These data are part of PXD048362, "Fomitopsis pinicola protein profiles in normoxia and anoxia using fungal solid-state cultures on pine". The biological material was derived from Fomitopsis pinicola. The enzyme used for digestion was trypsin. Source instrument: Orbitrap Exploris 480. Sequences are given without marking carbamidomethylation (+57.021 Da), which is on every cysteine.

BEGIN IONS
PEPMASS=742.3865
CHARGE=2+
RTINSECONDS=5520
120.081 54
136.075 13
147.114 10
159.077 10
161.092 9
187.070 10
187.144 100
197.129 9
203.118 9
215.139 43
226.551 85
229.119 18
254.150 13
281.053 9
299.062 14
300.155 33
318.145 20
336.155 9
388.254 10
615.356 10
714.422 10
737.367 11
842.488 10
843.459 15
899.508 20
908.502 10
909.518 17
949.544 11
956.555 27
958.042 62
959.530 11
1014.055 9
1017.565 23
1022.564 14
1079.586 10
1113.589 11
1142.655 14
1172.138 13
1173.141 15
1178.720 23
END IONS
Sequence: TSFMGTLNMLGLAK - probable
PTMs: none; Formula: C65H110N16O19S2; Calculated mass: 1482.7575 Da; Precursor error: +0.7 ppm; Backbone bonds with an ion: 4 of 13; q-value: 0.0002; Precursor neutral mass: 1482.758 Da
Labelled peaks: 147.114 is y(1), 388.254 is y(4), 1017.565 is y(10), 336.155 is b(3), 615.356 is y(6)-NH3, 842.488 is y(8)-NH3, 318.145 is b(3)-H2O, 161.092 is a(2), 120.081 is imm. F